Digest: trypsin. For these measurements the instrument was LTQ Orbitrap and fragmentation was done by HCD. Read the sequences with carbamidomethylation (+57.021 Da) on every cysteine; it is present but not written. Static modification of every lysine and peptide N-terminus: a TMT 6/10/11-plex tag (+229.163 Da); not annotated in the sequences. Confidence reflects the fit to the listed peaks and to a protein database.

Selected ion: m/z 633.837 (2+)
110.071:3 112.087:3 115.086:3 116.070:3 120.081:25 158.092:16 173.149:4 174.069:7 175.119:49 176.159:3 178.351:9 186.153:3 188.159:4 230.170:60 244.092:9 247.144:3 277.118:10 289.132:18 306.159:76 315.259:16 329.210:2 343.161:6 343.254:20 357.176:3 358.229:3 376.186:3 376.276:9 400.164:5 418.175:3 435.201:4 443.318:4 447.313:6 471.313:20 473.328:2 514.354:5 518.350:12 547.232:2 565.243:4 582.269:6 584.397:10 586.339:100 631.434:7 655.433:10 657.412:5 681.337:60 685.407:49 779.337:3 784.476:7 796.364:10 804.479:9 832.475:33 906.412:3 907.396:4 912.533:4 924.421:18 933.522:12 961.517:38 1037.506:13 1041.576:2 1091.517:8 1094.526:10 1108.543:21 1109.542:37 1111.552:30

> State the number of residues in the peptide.
8 residues long.

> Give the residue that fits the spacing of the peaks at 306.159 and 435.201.
Spacing 129.042 -> glutamate (E), residue mass 129.043.

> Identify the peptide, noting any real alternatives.
LQDVFEMR (near certain, 99%)

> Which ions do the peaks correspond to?
imm R-NH3: 112.09
imm F: 120.08
y1-NH3: 158.09
y1: 175.12
cleaved tag: 230.17
internal-QD: 244.09
internal-VF: 247.14
internal-FE: 277.12
y2-NH3: 289.13
y2: 306.16
a1: 315.26
internal-QDV: 343.16
b1: 343.25
internal-VFE: 376.19
y3-NH3: 418.18
y3: 435.20
a2: 443.32
b2: 471.31
y4-NH3: 565.24
y4: 582.27
b3: 586.34
a4: 657.41
y5: 681.34
b4: 685.41
y6-NH3: 779.34
y6: 796.36
a5: 804.48
b5: 832.48
y7-H2O: 906.41
y7-NH3: 907.40
y7: 924.42
a6: 933.52
b6: 961.52

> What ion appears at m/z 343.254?
Identity of m/z 343.254: b1 - the first residue (L), charge 1+.